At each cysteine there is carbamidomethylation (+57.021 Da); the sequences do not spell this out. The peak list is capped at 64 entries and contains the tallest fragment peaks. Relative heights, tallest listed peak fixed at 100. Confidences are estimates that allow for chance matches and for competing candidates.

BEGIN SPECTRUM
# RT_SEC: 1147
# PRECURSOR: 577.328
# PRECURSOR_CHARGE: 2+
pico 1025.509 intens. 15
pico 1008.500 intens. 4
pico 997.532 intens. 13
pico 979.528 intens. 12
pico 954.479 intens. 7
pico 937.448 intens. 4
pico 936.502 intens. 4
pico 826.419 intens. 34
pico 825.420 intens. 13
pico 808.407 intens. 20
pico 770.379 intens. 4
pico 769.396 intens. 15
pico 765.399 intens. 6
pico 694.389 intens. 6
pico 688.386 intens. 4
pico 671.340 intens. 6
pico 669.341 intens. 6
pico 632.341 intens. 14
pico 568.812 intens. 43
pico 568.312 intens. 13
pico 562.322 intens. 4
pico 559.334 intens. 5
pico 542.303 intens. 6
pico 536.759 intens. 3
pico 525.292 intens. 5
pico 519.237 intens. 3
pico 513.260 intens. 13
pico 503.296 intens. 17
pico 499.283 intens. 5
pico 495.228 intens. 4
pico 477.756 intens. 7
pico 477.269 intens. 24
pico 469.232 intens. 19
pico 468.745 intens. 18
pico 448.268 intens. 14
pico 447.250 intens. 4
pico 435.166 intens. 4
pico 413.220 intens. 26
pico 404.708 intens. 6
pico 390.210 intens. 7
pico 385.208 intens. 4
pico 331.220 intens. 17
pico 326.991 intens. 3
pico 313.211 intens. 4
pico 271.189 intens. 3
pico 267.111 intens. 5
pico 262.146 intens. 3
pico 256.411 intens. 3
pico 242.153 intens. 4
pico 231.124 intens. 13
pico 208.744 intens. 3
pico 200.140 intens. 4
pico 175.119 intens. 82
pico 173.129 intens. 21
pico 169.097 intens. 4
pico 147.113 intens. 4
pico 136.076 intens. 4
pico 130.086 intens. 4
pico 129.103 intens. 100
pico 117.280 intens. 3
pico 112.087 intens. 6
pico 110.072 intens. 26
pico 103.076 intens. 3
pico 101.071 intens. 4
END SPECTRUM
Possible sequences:
  SIKHEVERR, probability 0.99
Formula: C48H84N18O15; Monoisotopic mass: 1152.6364 Da; Share of listed intensity explained: 48%; Source protein: Mitochondrial disaggregase (CLPB, Q9H078); Position in protein: 621-629; Protein's organism: Homo sapiens; Observed mass: 1152.641 Da
Identified fragments: 110.072 (imm H), 112.087 (imm R-NH3), 173.129 (a2), 175.119 (y1), 267.111 (int. HE), 313.211 (y2-H2O), 331.220 (y2), 404.708 (y6-NH3++), 413.220 (y6++), 448.268 (b4-H2O), 477.269 (y7++), 525.292 (y8-NH3++), 542.303 (y4-NH3), 559.334 (y4), 568.312 (p-H2O++), 568.812 (p-NH3++), 671.340 (y5-NH3), 688.386 (y5), 694.389 (b6), 808.407 (y6-NH3), 825.420 (y6), 936.502 (y7-NH3), 979.528 (b8)
Looks chimeric with: KAQGHELGASR (2+), giving 200.140 (b2), 390.210 (y4), 503.296 (y5), 632.341 (y6), 769.396 (y7), 826.419 (y8), 954.479 (y9), 1025.509 (y10)

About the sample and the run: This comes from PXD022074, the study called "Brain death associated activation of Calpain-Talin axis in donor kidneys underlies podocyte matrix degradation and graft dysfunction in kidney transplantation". Sample: Homo sapiens. The sample: run type: fraction series; material: kidney cortex biopsy, pooled; fraction: gel slice 12. Digestion was done with trypsin. Run on Q Exactive HF.